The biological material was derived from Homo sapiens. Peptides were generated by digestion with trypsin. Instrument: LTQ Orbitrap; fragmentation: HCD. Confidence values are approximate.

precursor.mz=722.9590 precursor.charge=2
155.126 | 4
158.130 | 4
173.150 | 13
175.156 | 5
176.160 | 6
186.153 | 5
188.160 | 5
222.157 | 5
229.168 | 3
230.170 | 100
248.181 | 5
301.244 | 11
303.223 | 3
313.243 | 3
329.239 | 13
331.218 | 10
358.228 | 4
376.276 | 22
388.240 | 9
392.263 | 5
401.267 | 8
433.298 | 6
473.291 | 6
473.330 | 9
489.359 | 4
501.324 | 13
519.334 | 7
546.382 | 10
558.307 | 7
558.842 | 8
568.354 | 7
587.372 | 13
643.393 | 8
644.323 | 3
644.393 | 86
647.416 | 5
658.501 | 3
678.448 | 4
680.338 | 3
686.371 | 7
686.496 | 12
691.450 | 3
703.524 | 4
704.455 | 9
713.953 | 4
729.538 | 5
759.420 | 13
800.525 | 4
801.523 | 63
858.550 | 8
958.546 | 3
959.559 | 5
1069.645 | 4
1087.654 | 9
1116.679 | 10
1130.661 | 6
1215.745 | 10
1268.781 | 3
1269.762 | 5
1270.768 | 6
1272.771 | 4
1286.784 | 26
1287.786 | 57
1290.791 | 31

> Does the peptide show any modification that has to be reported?
Yes, report a TMT 6/10/11-plex tag on the N-terminus, a TMT 6/10/11-plex tag on K2 and a TMT 6/10/11-plex tag on K8.

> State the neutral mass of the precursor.
Using (m/z − 1.00728) × 2, the mass is 1443.903 Da.

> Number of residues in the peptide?
8 residues in total.

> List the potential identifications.
1. (tmt)-VK(tmt)DGPGGK(tmt) (99%)

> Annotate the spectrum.
230.17 tag ion | 644.39 y5 | 801.52 b3 | 376.28 y1 | 587.37 y4 | 329.24 b1 | 759.42 y6 | 686.50 b2 | 301.24 a1 | 1116.68 y7 | 858.55 b4 | 558.84 y7++ | 433.30 y2 | 473.29 y3-NH3 | 713.95 prec-H2O++ | 1069.65 b7 | 658.50 a2

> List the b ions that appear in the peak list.
b1, b2, b3, b4 and b7.

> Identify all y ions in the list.
y1, y2, y4, y5, y6 and y7.